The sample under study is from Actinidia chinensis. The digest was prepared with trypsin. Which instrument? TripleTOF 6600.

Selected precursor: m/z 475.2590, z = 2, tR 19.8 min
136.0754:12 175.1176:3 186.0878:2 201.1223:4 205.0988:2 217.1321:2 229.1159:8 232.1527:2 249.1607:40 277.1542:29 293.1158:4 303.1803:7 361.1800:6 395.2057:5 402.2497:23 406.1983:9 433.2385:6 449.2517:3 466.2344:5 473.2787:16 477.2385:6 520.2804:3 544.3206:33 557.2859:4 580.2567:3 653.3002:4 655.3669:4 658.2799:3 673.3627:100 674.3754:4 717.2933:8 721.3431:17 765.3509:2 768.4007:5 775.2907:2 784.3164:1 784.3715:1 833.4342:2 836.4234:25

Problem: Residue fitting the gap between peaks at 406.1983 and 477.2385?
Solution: The spacing of 71.0402 matches alanine (A), whose residue mass is 71.0371.

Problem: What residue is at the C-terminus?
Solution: The residue is arginine (R).

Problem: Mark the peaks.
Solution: y1 +R 175.1176, y3 +AG 303.1803, y4 +V 402.2497, y5 +A 473.2787, y6 +A 544.3206, y7 +E 673.3627, y8 +Y 836.4234, b2 +IY 277.1542, b3 +E 406.1983, b4 +A 477.2385, a2 249.1607, internal YE 293.1158, Y immonium 136.0754

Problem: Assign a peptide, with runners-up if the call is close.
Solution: IYEAAVAGR, secure

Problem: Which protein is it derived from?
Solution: Plant intracellular Ras-group-related LRR protein (CEY00_Acc22028, A0A2R6PS30), residues 175 to 183.

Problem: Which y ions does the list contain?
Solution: y1, y3, y4, y5, y6, y7 and y8.

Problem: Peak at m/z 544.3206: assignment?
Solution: m/z 544.3206 = y6; the last 6 residues (AAVAGR), charge 1+.